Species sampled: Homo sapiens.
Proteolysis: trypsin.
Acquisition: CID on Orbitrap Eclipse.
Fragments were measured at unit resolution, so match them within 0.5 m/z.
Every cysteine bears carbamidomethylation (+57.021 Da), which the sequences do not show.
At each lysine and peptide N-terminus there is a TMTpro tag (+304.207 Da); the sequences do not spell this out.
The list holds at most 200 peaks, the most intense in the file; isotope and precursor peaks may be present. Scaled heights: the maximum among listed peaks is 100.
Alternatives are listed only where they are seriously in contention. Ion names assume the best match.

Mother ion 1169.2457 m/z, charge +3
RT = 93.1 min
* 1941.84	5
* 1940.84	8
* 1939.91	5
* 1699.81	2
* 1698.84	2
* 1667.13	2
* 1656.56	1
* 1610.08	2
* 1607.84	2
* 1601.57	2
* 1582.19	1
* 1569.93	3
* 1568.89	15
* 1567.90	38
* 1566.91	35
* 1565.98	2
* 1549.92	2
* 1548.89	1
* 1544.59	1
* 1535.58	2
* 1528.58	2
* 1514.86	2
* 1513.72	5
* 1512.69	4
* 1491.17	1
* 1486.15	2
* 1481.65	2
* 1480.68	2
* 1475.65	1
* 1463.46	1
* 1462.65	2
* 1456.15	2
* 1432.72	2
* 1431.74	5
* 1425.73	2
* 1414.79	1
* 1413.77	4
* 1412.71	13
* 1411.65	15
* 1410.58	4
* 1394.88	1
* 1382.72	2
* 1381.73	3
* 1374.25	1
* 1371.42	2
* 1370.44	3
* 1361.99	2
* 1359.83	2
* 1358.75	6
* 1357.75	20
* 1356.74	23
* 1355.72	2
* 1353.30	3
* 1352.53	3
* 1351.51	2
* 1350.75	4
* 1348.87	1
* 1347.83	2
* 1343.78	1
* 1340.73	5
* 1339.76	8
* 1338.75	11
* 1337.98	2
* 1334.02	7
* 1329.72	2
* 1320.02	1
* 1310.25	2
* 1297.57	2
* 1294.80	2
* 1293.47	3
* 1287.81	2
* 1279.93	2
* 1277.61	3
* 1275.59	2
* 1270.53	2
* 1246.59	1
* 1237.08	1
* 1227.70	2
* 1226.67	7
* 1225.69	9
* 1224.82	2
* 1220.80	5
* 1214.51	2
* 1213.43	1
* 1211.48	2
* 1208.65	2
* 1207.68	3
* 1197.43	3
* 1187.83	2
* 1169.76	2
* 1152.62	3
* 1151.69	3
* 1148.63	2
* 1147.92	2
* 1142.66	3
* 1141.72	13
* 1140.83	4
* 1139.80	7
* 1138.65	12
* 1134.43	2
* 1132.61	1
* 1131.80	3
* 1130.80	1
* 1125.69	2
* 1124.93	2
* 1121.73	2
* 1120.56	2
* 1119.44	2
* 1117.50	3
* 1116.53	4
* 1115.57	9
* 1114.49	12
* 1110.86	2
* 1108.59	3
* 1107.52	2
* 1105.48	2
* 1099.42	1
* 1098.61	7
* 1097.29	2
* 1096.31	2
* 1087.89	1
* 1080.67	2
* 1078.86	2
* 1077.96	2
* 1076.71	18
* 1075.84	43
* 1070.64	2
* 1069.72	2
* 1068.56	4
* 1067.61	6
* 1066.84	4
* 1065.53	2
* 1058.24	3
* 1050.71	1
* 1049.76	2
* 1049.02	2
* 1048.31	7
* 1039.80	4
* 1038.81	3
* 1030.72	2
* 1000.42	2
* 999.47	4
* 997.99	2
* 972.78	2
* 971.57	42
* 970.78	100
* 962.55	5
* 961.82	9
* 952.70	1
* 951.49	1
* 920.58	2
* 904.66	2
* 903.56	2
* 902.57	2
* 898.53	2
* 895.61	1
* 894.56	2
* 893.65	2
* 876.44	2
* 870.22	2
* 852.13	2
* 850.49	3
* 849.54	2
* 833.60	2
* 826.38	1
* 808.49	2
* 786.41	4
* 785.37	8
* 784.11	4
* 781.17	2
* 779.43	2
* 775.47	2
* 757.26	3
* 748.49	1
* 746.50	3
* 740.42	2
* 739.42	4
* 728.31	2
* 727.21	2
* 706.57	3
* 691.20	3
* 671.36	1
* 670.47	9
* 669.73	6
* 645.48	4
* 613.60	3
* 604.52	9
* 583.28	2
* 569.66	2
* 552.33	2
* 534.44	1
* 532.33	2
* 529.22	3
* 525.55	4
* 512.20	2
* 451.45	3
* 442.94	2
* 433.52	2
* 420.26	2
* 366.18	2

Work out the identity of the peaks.
645.48: b3+, 670.47: y5+, 671.36: y5+ isotope, 746.50: b4+, 785.37: y6+, 786.41: y6+ isotope, 833.60: b5+, 902.57: b6-H2O+, 903.56: b6-H2O+ isotope, 920.58: b6+, 961.82: y18-H2O++ or y18-NH3++, 970.78: y18++, 999.47: y8+, 1000.42: y8+ isotope, 1067.61: b7+, 1068.56: b7+ isotope, 1075.84: y20++, 1114.49: y9+, 1115.57: y9+ isotope, 1138.65: b8+, 1139.80: b8+ isotope, 1207.68: b9-H2O+, 1225.69: b9+, 1226.67: b9+ isotope, 1338.75: b10-H2O+, 1356.74: b10+, 1357.75: b10+ isotope, 1411.65: y12+, 1412.71: y12+ isotope, 1512.69: y13+, 1566.91: b12+, 1567.90: b12+ isotope, 1698.84: y15+, 1699.81: y15+ isotope, 1939.91: y18+, 1940.84: y18+ isotope

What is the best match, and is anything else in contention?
{"QVLTSSFASMPLPGSGETPTVDTIDSYMNR": "firm"}